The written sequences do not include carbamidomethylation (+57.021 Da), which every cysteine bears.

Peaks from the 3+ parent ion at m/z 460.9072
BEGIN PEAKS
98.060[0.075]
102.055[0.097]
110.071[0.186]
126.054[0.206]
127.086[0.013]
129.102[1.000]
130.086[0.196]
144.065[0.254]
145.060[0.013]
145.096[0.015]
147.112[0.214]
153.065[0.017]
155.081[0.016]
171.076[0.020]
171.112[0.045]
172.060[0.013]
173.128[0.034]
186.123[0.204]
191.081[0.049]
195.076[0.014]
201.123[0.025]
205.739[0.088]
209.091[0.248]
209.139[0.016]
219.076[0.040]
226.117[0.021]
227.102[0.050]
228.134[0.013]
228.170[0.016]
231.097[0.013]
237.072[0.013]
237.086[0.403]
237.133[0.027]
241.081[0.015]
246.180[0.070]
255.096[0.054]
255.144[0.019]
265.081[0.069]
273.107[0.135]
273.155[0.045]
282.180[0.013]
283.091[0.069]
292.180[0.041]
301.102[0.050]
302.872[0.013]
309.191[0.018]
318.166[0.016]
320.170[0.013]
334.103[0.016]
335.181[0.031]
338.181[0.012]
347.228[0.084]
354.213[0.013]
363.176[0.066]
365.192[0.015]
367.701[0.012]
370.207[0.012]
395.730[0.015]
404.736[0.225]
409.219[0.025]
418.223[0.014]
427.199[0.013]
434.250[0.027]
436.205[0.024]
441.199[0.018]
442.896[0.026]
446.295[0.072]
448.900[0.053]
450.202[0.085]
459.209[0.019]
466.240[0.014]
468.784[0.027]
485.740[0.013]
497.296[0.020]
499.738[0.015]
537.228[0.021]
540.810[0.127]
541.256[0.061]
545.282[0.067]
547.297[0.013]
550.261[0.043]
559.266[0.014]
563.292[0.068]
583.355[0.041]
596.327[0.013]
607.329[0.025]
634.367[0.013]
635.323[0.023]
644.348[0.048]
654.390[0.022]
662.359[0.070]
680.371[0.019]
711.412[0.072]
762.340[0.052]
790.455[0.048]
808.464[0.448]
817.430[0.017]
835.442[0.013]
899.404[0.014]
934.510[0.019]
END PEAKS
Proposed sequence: (ac)-EESGKPGAHVTVK
Est. probability: 85%
Chemical formula: C59H97N17O21 | Theoretical neutral mass: 1379.7045 Da | Precursor error: -3.4 ppm | Bonds covered: 12 of 12 | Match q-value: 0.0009 | Source protein: Heterogeneous nuclear ribonucleoproteins A2/B1 (Hnrnpa2b1, O88569) | Order not shown by the fragments: none
Peak assignments: 102.055 is Imm-E | 110.071 is Imm-H | 129.102 is y1-H2O | 130.086 is y1-NH3 | 144.065 is a1 | 147.112 is y1 | 172.060 is b1 | 226.117 is internal PGA | 228.170 is y2-H2O | 246.180 is y2 | 255.144 is internal SGK-H2O | 273.107 is a2 | 273.155 is internal SGK | 283.091 is b2-H2O | 292.180 is y5^2 | 301.102 is b2 | 320.170 is internal HVT-H2O | 338.181 is internal HVT | 347.228 is y3 | 354.213 is internal KPGA | 363.176 is internal PGAH | 365.192 is internal GAHV | 370.207 is internal SGKP | 395.730 is y8-H2O^2 | 404.736 is y8^2 | 409.219 is internal AHVT | 446.295 is y4 | 459.209 is b9-H2O^2 | 468.784 is y9^2 | 497.296 is y10^2 | 540.810 is y11^2 | 559.266 is b11-H2O^2 | 563.292 is internal PGAHVT | 583.355 is y5 | 596.327 is y12-H2O^2 | 654.390 is y6 | 711.412 is y7 | 790.455 is y8-H2O | 808.464 is y8

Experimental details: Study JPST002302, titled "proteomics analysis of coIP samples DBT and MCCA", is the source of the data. The sample was sourced from Mus musculus. Sample details: treatment: anti-DBT antibody pull-down. For digestion, trypsin was used. Instrument: Q Exactive, HCD.